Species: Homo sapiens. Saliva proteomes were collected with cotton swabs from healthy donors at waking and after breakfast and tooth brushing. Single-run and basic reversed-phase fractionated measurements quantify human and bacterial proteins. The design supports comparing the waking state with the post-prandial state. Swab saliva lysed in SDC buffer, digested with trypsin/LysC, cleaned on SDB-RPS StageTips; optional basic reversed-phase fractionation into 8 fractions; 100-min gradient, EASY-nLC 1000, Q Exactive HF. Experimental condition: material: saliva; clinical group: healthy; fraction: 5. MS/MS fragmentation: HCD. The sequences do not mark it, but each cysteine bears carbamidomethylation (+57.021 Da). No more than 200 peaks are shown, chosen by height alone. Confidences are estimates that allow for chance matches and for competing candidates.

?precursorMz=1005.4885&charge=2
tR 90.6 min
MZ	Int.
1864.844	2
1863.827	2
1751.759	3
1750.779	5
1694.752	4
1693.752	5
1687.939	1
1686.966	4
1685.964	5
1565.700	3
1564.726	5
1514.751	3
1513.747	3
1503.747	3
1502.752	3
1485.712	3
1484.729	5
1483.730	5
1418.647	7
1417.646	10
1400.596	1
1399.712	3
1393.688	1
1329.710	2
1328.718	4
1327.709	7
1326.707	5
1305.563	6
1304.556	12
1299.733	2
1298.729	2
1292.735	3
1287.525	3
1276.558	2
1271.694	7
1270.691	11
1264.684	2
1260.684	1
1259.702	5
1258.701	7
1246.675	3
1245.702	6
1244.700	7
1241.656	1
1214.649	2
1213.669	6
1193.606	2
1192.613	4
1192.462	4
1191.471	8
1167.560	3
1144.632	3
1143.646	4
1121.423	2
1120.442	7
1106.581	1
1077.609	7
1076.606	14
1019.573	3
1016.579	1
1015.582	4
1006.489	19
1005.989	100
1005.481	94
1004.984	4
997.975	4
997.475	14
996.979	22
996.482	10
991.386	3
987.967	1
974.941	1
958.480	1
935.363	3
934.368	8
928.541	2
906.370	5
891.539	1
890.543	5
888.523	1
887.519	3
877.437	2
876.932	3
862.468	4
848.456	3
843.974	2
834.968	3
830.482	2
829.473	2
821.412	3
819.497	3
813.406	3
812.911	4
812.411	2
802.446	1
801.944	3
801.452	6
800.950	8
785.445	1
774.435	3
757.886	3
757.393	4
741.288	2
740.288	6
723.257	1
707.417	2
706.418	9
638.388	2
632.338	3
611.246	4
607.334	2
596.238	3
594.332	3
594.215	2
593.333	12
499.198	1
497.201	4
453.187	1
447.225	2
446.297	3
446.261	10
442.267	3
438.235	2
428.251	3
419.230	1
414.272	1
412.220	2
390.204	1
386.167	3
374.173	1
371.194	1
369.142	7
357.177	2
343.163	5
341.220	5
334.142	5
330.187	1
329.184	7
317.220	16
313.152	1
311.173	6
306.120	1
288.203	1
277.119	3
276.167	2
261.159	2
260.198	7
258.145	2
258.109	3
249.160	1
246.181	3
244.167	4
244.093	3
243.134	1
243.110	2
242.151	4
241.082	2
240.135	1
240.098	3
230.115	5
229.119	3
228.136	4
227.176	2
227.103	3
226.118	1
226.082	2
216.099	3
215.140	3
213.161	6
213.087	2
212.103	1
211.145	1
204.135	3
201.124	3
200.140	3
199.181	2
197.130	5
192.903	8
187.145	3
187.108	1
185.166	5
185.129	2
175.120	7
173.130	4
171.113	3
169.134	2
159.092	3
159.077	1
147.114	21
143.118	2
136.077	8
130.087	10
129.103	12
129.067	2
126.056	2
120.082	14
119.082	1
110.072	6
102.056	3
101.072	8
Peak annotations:
- 101.072: imm(Q)
- 102.056: imm(E)
- 110.072: imm(H)
- 120.082: imm(F)
- 129.103: y1-H2O+
- 130.087: y1-NH3+
- 143.118: internal GI-CO
- 147.114: y1+
- 171.113: internal GI
- 185.129: internal AL
- 199.181: internal LL-CO
- 213.087: a2+
- 216.099: internal NE-CO
- 226.082: internal NE-H2O
- 227.176: internal LL
- 230.115: internal EQ-CO
- 240.098: internal EQ-H2O
- 241.082: b2+
- 243.110: internal QN
- 244.093: internal NE
- 258.109: internal EQ
- 260.198: y2+
- 261.159: internal LF
- 277.119: internal FE
- 317.220: y3+
- 334.142: internal FEG
- 369.142: b3+
- 371.194: internal GEAL
- 386.167: internal EQQ
- 390.204: internal LFE
- 428.251: y4-H2O+
- 446.261: y4+
- 447.225: internal LFEG
- 497.201: b4+
- 593.333: y5+
- 594.215: b5-NH3+
- 594.332: y5+ iso1
- 596.238: b11++
- 607.334: y11++
- 611.246: b5+
- 706.418: y6+
- 707.417: y6+ iso1
- 723.257: b6-NH3+
- 740.288: b6+
- 741.288: b6+ iso1
- 757.393: y14++
- 812.411: y15-H2O++
- 812.911: y15-NH3++
- 813.406: y15-NH3++ iso1
- 819.497: y7+
- 821.412: y15++
- 876.932: y16-NH3++
- 877.437: y16-NH3++ iso1
- 890.543: y8+
- 891.539: y8+ iso1
- 906.370: a8+
- 934.368: b8+
- 991.386: b9+
- 996.482: precursor-H2O++
- 996.979: precursor-NH3++
- 997.475: precursor-NH3++ iso1
- 997.975: precursor-NH3++ iso2
- 1005.481: precursor++
- 1005.989: precursor++ iso1
- 1006.489: precursor++ iso2
- 1019.573: y9+
- 1076.606: y10+
- 1077.609: y10+ iso1
- 1120.442: b10+
- 1191.471: b11+
- 1213.669: y11+
- 1270.691: y12+
- 1271.694: y12+ iso1
- 1276.558: a12+
- 1287.525: b12-NH3+
- 1304.556: b12+
- 1305.563: b12+ iso1
- 1399.712: y13+
- 1400.596: b13-NH3+
- 1417.646: b13+
- 1418.647: b13+ iso1
- 1564.726: b14+
- 1693.752: b15+
- 1694.752: b15+ iso1
- 1750.779: b16+
Peptide: [-17.0265]-QEQQNEGHGEALLFEGIK
Match confidence: 98%
Mods: cyclisation to pyroglutamate on the N-terminus | Precursor error: +6.7 ppm | From protein: Protein-arginine deiminase type-4 (PADI4, Q9UM07) | Taxon: Homo sapiens